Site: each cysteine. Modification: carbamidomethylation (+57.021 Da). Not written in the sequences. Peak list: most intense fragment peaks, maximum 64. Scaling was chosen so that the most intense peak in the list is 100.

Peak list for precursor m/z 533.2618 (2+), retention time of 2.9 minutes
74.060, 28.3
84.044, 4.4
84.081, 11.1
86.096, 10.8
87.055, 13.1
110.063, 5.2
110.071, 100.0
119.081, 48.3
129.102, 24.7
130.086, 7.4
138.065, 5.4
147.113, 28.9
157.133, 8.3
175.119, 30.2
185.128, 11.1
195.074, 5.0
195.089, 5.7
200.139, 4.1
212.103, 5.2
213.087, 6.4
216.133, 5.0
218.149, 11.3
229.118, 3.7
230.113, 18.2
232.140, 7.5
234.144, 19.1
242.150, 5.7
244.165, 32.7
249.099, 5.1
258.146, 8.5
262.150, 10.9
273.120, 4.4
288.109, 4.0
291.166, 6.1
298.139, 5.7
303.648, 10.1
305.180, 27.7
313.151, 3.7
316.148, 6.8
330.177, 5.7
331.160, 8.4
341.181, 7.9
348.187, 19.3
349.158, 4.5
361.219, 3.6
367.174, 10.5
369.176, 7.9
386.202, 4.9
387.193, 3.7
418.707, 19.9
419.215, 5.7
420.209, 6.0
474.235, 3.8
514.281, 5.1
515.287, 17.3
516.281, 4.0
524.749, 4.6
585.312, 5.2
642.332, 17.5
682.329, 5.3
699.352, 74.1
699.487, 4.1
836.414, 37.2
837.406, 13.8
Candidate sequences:
1) TQHGGSHVSR | almost certain
Mods: none; Chemical formula: C42H68N18O15; Mass error: -2.0 ppm; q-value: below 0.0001; Protein match: Small ribosomal subunit protein mS23 (MRPS23, Q9Y3D9); Position in protein: 140-149; Precursor neutral mass: 1064.509 Da; Residues whose order the peaks leave open: T1-Q2, S6-H7
Identified fragments:
y1	175.119
y2	262.150
y3	361.219
y5	585.312
y6	642.332
y7	699.352
y8	836.414
y8²⁺	418.707
b2	230.113
b3	367.174
y7-NH3	682.329
b2-H2O	212.103
b2-NH3	213.087
b3-H2O	349.158
a1	74.060
precursor-NH3²⁺	524.749
int(HG)	195.089
imm. Q-NH3	84.044
imm. H	110.071

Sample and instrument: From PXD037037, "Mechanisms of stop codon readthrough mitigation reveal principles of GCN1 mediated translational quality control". The study covers Caenorhabditis elegans and Homo sapiens. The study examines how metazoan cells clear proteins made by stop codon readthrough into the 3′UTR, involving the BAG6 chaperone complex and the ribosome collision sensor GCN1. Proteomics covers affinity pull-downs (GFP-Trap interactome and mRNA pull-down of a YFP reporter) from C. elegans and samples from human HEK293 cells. For digestion, trypsin was used. For these measurements the instrument was Q Exactive HF and fragmentation was done by HCD.